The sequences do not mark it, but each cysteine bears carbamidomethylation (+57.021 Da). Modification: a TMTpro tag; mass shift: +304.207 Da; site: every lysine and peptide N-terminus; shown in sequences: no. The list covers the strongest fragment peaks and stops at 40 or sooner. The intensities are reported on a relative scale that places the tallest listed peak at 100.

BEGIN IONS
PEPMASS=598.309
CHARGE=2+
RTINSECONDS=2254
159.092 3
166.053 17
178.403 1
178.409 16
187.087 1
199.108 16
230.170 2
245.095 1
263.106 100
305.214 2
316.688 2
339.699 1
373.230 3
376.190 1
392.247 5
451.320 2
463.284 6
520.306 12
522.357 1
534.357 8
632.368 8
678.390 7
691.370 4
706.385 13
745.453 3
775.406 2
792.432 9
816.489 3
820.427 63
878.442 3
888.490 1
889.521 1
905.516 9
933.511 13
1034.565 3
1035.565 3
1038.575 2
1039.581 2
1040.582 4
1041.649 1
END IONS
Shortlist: {"SAGWNIPM[+15.9949]": "firm"}
PTMs: oxidation on M8
Molecular formula: C47[13C]7H83N11[15N]2O15S
Theoretical neutral mass: 1194.6028 Da
Bonds covered: 7 of 7
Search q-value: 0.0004
Source protein: Serotransferrin (TF, Q29443)
Residues: 143-150
Organism: Bos taurus
Observed mass: 1194.603 Da
Cleavage: one end was not made by the enzyme
Residues whose order the peaks leave open: none
Ions assigned:
ion	m/z
imm(W)	159.092
y1	166.053
y2-64	199.108
y2-18	245.095
y2	263.106
intact tag	305.214
y3	376.190
b1	392.247
b2	463.284
b3	520.306
a4	678.390
b4	706.385
a5	792.432
b5	820.427
a6	905.516
b6	933.511

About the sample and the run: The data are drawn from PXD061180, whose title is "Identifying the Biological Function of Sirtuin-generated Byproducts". The sample material stems from Homo sapiens. The sample: strain: HCT116; material: cell lysate; extract: soluble fraction after 48-58 °C heat gradient; multiplexed treatments: water control, O-acetyl-ADP-ribose, ADP-ribose, nicotinamide, NAD, AMP (1 mM each). Enzymatic digestion was performed using trypsin. The instrument in this experiment was Orbitrap Fusion Lumos; ions were fragmented by HCD.